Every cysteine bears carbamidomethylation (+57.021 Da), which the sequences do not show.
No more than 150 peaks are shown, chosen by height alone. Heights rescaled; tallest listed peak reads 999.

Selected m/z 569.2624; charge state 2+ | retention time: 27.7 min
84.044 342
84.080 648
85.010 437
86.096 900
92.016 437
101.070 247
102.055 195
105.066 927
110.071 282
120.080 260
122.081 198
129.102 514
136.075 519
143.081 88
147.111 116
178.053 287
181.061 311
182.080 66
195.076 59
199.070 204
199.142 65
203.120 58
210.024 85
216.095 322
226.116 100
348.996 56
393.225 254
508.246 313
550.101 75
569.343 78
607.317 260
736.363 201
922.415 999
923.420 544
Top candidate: SQGEEVDFAR
Chance of being right: 99%
PTMs: none; Chemical formula: C47H72N14O19; Monoisotopic mass: 1136.5098 Da; Precursor neutral mass: 1136.510 Da; Residues whose order the peaks leave open: S1-Q2, G3-E4, F8-R10
Peak assignments: 84.044 (immonium E-18); 101.070 (immonium Q); 102.055 (immonium E); 120.080 (immonium F); 199.070 (b2-17); 216.095 (b2); 393.225 (y3); 508.246 (y4); 607.317 (y5); 736.363 (y6); 922.415 (y8); 923.420 (y8 iso1)

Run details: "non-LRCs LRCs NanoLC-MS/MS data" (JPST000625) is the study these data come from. The specimen is from Mus musculus. Sample details: material: neural progenitor cells (CD133+CD24–), lateral ganglionic eminence; genotype: Tet-on H2B-GFP transgenic; treatment: doxycycline pulse at E9.5; time: embryonic day 17.5. Proteolytic enzyme: trypsin. Measured on Q Exactive.